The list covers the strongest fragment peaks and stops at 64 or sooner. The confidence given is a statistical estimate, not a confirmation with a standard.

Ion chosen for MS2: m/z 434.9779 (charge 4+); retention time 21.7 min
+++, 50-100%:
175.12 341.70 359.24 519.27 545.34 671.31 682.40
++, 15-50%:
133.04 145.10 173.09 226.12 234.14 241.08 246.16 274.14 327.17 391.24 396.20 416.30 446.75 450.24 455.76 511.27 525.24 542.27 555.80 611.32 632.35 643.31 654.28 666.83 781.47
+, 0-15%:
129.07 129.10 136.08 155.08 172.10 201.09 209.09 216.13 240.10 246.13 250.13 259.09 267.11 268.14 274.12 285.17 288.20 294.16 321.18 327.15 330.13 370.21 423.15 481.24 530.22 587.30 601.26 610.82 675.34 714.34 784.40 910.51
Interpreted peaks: y(5) = 682.40, y(1) = 175.12, y(5) 2+ = 341.70, y(4) = 545.34, b(2) = 173.09, y(8)-H2O 2+ = 511.27, y(9) 2+ = 555.80, y(3) = 416.30, a(2) = 145.10, int PQ = 226.12, y(6) 2+ = 391.24, y(6) = 781.47, b(3) = 274.14, y(10)-NH3 2+ = 611.32, y(7)-H2O 2+ = 446.75, int TPQ = 327.17, int Q(+0.98)E-H2O = 241.08, y(7) 2+ = 455.76, y(7) = 910.51, int AQ(+0.98) = 201.09, b(2)-H2O = 155.08, y(10)-H2O 2+ = 610.82, y(11)-NH3 2+ = 675.34, int Q(+0.98)E = 259.09, int AQ(+0.98)E = 330.13, y(2) = 288.20, b(5)-H2O = 481.24, int HE = 267.11
Candidates: {"TATPQQAQ(+0.98)EVHEKLR": "good"}
PTMs: deamidation on Q8
Formula: C73H121N23O26
Bonds covered: 10 of 14
Protein: Triosephosphate isomerase (TPI1, P60174)
Organism: Homo sapiens
Precursor neutral mass: 1735.882 Da
Residues whose order the peaks leave open: T1-A2, P4-Q6, A7-Q8

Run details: Sampled organism(s): Homo sapiens. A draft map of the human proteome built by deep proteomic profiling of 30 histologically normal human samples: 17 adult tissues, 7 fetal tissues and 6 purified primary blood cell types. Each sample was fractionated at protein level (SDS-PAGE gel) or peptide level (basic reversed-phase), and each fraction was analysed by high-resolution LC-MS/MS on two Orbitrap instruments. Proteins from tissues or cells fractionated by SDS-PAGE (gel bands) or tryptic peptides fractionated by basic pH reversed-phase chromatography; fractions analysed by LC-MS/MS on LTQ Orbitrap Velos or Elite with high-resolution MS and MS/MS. Conditions of this sample: clinical group: histologically normal; time: fetal; material: heart; extract: basic reversed-phase peptide fractionation; method: basic reversed-phase fractionation, LTQ Orbitrap Elite; fraction: 05. Protease: trypsin. Ion dissociation was performed by HCD.